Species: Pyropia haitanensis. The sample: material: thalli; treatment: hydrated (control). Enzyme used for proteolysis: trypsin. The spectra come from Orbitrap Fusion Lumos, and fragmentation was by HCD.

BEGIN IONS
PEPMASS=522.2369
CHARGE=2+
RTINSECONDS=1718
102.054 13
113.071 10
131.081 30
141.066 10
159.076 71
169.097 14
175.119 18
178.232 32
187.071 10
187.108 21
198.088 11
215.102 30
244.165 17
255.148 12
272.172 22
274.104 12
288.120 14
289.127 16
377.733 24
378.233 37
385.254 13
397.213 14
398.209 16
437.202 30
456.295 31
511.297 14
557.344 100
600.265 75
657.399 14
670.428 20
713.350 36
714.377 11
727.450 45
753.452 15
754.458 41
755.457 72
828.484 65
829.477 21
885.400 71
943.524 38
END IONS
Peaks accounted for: {"175.119": "y1", "437.202": "y3", "600.265": "y4", "713.350": "y5", "885.400": "y7", "159.076": "b2", "141.066": "b2-H2O", "198.088": "b3-H2O", "131.081": "a2", "274.104": "internal TGD"}
Match: GTGDLYMMR
Confidence: near certain, 99%
Other candidates: n/a
Modified residues: none
Formula: C43H70N12O14S2
Monoisotopic mass: 1042.4576 Da
Error: +1.6 ppm
Explained intensity: 31%
Cleavages seen: 5 of 8
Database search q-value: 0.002
Apparently also in the isolation window: VDTGLTALPR (2+, m/z 521.80): b2 215.102, y2 272.172, y3 385.254, y4 456.295, y5 557.344, y6 670.428, y7 727.450, y9 943.524